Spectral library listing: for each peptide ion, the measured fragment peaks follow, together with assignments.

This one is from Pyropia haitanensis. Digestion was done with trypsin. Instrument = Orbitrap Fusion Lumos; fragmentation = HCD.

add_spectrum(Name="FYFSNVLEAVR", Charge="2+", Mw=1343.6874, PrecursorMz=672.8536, peak_list=[(120.081, 41, "immonium F"), (129.102, 7), (136.076, 38, "immonium Y"), (150.006, 5), (157.097, 7), (175.118, 16, "y1"), (178.232, 44), (185.091, 9), (213.085, 8), (283.145, 75, "a2"), (284.143, 6), (311.141, 24, "b2"), (371.158, 12), (428.212, 6), (474.265, 14, "y4"), (534.247, 15), (542.264, 9), (571.275, 7), (580.278, 13), (587.355, 38, "y5"), (609.296, 17), (616.279, 21), (645.309, 10), (655.316, 11), (663.294, 12), (664.810, 9), (686.429, 12, "y6"), (776.375, 25), (800.466, 16, "y7"), (847.415, 30), (848.397, 11), (887.499, 61, "y8"), (958.434, 13), (975.476, 11), (1034.567, 100, "y9"), (1090.490, 14), (1161.550, 12), (1248.574, 28)])
Conf.: confident

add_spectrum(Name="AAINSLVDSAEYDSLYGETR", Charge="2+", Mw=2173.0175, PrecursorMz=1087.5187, peak_list=[(175.118, 12, "y1"), (178.204, 8), (178.244, 26), (202.083, 8, "internal NS"), (211.143, 6), (218.267, 4), (228.135, 5, "internal IN"), (256.164, 6, "b3"), (276.166, 15, "y2"), (297.151, 11), (315.167, 19, "internal INS"), (325.188, 7), (368.184, 6), (422.202, 5), (439.229, 7, "b5-H2O"), (440.216, 9, "b5-NH3"), (446.265, 6), (457.246, 14, "b5"), (462.233, 14, "y4"), (570.320, 5, "b6"), (625.294, 12, "y5"), (745.881, 7), (825.413, 41, "y7"), (843.464, 26), (844.462, 100), (940.456, 15), (1011.529, 8), (1020.471, 7), (1029.513, 6), (1033.522, 8), (1035.512, 8), (1042.524, 22), (1051.548, 18), (1057.524, 23), (1066.539, 22), (1073.550, 10), (1079.544, 10), (1103.494, 28, "y9"), (1215.574, 7), (1232.540, 29, "y10"), (1303.569, 21, "y11"), (1390.609, 46, "y12"), (1392.526, 8), (1488.701, 9), (1505.641, 76, "y13"), (1507.621, 25), (1604.694, 52, "y14"), (1605.714, 58), (1717.806, 13, "y15"), (1804.805, 12, "y16"), (1805.835, 13)])
Conf.: confident